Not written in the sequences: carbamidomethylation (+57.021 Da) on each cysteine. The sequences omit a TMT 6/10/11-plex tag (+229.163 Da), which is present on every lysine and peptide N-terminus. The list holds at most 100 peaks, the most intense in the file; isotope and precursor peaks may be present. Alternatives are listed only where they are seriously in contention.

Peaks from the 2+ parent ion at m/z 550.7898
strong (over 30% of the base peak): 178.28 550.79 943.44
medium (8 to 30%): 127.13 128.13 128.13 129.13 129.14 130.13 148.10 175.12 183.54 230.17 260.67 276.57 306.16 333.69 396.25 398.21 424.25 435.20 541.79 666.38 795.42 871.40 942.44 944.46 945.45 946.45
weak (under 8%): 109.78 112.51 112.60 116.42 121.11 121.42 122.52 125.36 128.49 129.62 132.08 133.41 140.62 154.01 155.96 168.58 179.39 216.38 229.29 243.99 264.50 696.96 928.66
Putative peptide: GHLEEMR (likely)
Interpreted peaks: 175.12: y1; 306.16: y2; 435.20: y3; 424.25: b2; 666.38: b4; 333.69: b4++; 795.42: b5; 398.21: b5++; 396.25: a2; 541.79: p-H2O++; 550.79: p++; 230.17: intact tag; 127.13: reporter; 128.13: reporter; 128.13: reporter; 129.13: reporter; 129.14: reporter; 130.13: reporter

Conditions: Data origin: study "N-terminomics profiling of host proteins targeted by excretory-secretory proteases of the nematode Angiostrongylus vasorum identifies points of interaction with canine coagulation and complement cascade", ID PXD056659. Species in the dataset: Canis lupus familiaris and Angiostrongylus vasorum. Sample conditions: material: plasma (citrate); health: healthy; tmt channels: Angiostrongylus vasorum ESP-treated and PBS control, 5 dogs each; extract: post-polymer N-terminal peptides (TAILS). Digestion was done with trypsin. The mass spectrometer used was Orbitrap Fusion Lumos, with HCD as the fragmentation method.